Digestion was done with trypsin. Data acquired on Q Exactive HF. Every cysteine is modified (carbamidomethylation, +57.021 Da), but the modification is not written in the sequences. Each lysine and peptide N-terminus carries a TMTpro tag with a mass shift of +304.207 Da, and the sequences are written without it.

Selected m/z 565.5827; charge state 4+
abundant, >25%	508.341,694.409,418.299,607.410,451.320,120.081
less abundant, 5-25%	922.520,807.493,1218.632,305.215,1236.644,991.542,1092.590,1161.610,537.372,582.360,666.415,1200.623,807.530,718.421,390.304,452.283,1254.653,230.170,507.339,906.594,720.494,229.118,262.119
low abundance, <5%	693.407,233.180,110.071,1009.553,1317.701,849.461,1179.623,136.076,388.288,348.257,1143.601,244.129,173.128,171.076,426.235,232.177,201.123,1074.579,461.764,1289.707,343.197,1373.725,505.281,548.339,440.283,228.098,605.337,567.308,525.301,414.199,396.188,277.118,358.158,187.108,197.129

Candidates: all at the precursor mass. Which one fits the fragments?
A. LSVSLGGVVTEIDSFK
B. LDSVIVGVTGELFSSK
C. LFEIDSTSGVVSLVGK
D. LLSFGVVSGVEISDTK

Answer: C (LFEIDSTSGVVSLVGK). Matching the b and y ions to the spectrum gives 3 for A, 2 for B, 12 for C and 2 for D.

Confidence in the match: high
Annotation: 508.341 y2 | 694.409 b3 | 418.299 b1 | 607.410 y3 | 451.320 y1 | 120.081 immonium F | 922.520 b5 | 807.493 b4 | 305.215 whole tag | 1236.644 b9-H2O | 991.542 b6-H2O | 1092.590 b7-H2O | 537.372 a2 | 666.415 a3 | 807.530 y5 | 390.304 a1 | 1254.653 b9 | 906.594 y6 | 720.494 y4 | 229.118 ID internal | 1009.553 b6 | 1179.623 b8-H2O | 244.129 SGV internal | 173.128 SL-CO internal | 201.123 SL internal | 343.197 SGVV internal | 277.118 FE internal | 358.158 EID internal | 187.108 VS internal